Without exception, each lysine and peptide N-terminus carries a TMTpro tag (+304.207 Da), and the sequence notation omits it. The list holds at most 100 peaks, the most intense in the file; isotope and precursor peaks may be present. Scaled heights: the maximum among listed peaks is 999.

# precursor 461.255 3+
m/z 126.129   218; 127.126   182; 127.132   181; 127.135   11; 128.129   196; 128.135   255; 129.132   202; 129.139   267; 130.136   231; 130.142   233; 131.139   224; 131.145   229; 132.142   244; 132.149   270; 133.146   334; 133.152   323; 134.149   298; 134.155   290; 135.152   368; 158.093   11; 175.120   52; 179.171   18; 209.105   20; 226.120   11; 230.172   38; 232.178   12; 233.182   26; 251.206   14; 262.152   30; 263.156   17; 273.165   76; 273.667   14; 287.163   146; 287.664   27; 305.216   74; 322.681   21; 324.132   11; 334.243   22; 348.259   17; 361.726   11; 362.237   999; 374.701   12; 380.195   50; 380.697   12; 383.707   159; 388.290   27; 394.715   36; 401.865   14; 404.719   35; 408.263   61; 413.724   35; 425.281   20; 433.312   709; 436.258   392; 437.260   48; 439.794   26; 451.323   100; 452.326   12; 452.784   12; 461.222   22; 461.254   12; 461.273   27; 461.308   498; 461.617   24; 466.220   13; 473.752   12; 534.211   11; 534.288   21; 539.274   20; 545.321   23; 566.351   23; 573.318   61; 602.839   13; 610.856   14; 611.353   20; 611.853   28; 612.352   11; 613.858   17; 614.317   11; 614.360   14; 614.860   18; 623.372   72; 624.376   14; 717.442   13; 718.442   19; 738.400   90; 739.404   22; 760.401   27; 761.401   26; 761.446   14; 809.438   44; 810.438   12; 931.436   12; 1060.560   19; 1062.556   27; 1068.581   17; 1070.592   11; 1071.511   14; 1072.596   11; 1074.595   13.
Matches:
#1 MHADGDK, 99%
Elemental formula: C46[13C]14H98N12[15N]4O18S | Bond coverage: 6 of 6 | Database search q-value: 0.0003 | From protein: AN1-type zinc finger protein 1 (Zfand1, Q8BFR6) | Location: 150-156 | Organism: Mus musculus | Neutral mass: 1380.743 Da
Identified fragments: 126.13 -> reporter, 127.13 -> reporter, 127.13 -> reporter, 127.14 -> reporter, 128.13 -> reporter, 128.14 -> reporter, 129.13 -> reporter, 129.14 -> reporter, 130.14 -> reporter, 130.14 -> reporter, 131.14 -> reporter, 131.15 -> reporter, 132.14 -> reporter, 132.15 -> reporter, 133.15 -> reporter, 133.15 -> reporter, 134.15 -> reporter, 134.16 -> reporter, 135.15 -> reporter, 287.16 -> b2²⁺, 287.66 -> b2²⁺ isotope, 305.22 -> tag ion, 322.68 -> b3²⁺, 324.13 -> int HAD, 380.20 -> b4²⁺, 380.70 -> b4²⁺ isotope, 408.26 -> a1, 433.31 -> y1-H2O, 436.26 -> b1, 437.26 -> b1 isotope, 451.32 -> y1, 452.33 -> y1 isotope, 461.25 -> precursor³⁺, 466.22 -> b6²⁺, 473.75 -> y6²⁺, 545.32 -> a2, 566.35 -> y2, 573.32 -> b2, 623.37 -> y3, 624.38 -> y3 isotope, 738.40 -> y4, 739.40 -> y4 isotope, 809.44 -> y5, 810.44 -> y5 isotope, 931.44 -> b6

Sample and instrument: Taxonomy: Mus musculus. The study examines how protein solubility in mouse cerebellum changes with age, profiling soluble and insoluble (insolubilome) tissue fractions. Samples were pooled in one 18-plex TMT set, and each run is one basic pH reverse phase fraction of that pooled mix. Conditions of this sample: run type: fraction series; material: cerebellum; fraction: 64. Proteolytic enzyme: trypsin. The instrument in this experiment was Orbitrap Exploris 480; ions were fragmented by HCD.